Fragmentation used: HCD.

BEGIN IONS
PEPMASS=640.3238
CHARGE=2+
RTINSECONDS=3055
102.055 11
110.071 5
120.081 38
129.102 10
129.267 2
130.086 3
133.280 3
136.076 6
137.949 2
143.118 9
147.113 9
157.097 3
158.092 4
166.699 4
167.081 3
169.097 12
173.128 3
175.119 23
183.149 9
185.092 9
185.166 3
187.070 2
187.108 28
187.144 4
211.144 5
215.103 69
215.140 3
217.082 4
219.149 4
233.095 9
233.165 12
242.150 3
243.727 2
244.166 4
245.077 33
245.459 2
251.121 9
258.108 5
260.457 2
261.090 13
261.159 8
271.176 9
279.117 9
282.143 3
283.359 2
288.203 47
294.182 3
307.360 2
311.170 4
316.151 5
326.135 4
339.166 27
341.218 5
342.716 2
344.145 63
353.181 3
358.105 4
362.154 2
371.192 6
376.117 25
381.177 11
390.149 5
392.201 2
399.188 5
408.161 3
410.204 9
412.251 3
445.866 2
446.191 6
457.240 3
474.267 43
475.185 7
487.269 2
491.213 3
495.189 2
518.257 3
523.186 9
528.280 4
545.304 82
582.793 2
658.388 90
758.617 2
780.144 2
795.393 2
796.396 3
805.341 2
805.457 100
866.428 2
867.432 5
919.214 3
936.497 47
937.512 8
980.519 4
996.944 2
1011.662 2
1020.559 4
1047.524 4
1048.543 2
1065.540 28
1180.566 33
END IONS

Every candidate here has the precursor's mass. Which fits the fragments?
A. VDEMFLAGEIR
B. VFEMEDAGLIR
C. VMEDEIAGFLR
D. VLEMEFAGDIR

Which one? A, VDEMFLAGEIR. Matched b and y ions stand at 12 for A, 3 for B, 5 for C and 3 for D.

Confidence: 0.99
Labelled peaks: 805.457 y7; 658.388 y6; 545.304 y5; 215.103 b2; 344.145 b3; 936.497 y8; 288.203 y2; 474.267 y4; 120.081 imm F; 1180.566 y10; 245.077 internal-DE; 187.108 a2; 1065.540 y9; 376.117 internal-DEM; 175.119 y1; 261.090 internal-EM; 233.165 internal-FL-CO; 102.055 imm E; 233.095 internal-EM-CO; 279.117 internal-MF; 251.121 internal-MF-CO; 523.186 internal-DEMF; 271.176 y2-NH3; 261.159 internal-FL; 475.185 b4; 371.192 internal-LAGE; 258.108 internal-AGE; 316.151 a3; 390.149 internal-EMF-H2O; 217.082 internal-DE-CO; 1047.524 y9-H2O; 158.092 y1-NH3; 528.280 y5-NH3; 326.135 b3-H2O; 358.105 internal-DEM-H2O; 457.240 y4-NH3; 408.161 internal-EMF; 242.150 internal-LAG; 187.070 internal-GE; 392.201 internal-MFL